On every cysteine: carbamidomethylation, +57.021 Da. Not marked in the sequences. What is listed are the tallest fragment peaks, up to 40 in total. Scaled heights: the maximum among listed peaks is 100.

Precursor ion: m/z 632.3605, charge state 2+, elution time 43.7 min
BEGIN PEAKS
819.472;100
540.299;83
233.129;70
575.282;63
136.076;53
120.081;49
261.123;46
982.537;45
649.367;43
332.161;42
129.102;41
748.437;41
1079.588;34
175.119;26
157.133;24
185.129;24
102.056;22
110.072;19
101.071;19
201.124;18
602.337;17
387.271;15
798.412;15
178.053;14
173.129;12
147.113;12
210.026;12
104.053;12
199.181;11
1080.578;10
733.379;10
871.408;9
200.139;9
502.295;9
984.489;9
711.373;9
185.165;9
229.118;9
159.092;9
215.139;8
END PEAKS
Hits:
  LAPYAVFDIVR (0.99)
Theoretical neutral mass: 1262.7023 Da
Bond coverage: 8 of 10
Protein match: Erlin-1 (ERLIN1, O75477)
Position in protein: 97-107
Residues whose order the peaks leave open: L1-A2, I9-V10
Fragment ions: 175.119 y1 +R | 387.271 y3 +IV | 502.295 y4 +D | 649.367 y5 +F | 748.437 y6 +V | 819.472 y7 +A | 982.537 y8 +Y | 1079.588 y9 +P | 540.299 y9++ | 185.129 b2 +LA | 157.133 a2 | 201.124 int(DI-CO) | 229.118 int(DI) | 233.129 int(PY-CO) | 261.123 int(PY) | 332.161 int(APY) | 120.081 immonium F | 136.076 immonium Y

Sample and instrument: Sample origin: Homo sapiens. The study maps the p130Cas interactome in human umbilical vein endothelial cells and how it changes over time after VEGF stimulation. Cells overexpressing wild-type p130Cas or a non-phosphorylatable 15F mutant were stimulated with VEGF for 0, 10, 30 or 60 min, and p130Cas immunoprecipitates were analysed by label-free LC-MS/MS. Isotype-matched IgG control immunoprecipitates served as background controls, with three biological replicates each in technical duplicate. Sample conditions: strain: HUVEC; material: endothelial cell lysate immunoprecipitate; method: nanoLC-MS/MS Q Exactive, label-free DDA. Acquired with HCD fragmentation.